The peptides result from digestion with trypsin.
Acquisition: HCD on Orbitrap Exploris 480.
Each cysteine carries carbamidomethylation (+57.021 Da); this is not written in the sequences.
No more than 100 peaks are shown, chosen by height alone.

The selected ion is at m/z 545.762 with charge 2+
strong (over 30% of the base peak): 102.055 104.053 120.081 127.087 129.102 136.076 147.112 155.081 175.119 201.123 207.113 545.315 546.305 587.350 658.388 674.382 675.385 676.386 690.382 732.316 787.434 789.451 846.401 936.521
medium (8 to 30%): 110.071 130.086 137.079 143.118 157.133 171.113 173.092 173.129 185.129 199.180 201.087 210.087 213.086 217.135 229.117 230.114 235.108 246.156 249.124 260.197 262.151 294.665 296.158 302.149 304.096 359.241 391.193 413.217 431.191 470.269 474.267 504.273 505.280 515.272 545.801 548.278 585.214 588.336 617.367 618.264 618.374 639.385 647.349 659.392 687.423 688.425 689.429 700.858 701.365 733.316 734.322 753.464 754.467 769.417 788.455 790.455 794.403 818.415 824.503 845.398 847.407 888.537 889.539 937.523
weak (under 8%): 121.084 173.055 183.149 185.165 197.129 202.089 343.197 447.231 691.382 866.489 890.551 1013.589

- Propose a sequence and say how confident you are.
  N[Deamidated]GMEALDLAR
P(correct): 98%

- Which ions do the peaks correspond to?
  y6 658.388; imm. M 104.053; y7 787.434; y5 587.350; y1 175.119; imm. E 102.055; y4 474.267; y6+i 659.392; y3 359.241; y7-H2O 769.417; y2 246.156; b3 304.096; b2 173.055

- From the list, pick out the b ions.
  b2 and b3.

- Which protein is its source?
  Two-component response regulator transcriptional regulatory protein (RL1729, Q1MII6, Rhizobium johnstonii), residues 34 to 43.

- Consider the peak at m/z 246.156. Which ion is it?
  m/z 246.156 corresponds to y2, i.e. the last 2 residues (AR), charge 1+.